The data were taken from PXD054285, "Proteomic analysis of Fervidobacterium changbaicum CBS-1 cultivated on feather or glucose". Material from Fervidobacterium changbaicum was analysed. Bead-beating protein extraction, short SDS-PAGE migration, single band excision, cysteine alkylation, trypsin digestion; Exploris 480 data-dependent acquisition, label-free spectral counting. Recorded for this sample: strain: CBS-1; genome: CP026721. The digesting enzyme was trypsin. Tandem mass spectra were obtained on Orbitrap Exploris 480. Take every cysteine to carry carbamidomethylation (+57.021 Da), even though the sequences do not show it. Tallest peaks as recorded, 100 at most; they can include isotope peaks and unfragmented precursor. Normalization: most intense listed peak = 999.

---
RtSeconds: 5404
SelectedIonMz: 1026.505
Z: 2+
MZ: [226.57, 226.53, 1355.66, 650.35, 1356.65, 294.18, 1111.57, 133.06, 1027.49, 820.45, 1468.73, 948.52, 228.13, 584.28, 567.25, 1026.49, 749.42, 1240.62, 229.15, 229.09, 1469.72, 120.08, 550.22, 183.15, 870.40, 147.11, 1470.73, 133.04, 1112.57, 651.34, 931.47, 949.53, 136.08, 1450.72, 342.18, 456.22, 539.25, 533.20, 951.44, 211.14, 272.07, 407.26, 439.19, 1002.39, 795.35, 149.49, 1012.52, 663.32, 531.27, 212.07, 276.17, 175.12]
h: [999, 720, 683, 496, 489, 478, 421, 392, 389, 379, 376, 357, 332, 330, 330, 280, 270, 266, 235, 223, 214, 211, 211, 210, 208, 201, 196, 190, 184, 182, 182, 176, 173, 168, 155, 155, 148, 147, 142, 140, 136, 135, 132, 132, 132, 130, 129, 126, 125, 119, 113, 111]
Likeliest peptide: LNNNQLDEYQAVENIFK, probability 99%
Formula: C90H138N24O31
Calculated monoisotopic mass: 2050.9960 Da
Share of listed intensity explained: 40%
Bonds covered: 12 of 16
From protein: Phosphate transporter (CBS1_01930, A0ABX5QQF8)
Location: 225-241
Protein's organism: Fervidobacterium changbaicum
Measured neutral mass: 2050.995 Da
Marked peaks: 120.08 F immonium; 136.08 Y immonium; 147.11 y1; 228.13 b2; 229.09 int(NN); 276.17 y2-H2O; 294.18 y2; 342.18 b3; 407.26 y3; 456.22 b4; 567.25 b5-NH3; 584.28 b5; 650.35 y5; 749.42 y6; 820.45 y7; 1111.57 y9; 1112.57 y9 iso1; 1240.62 y10; 1450.72 y12-H2O; 1468.73 y12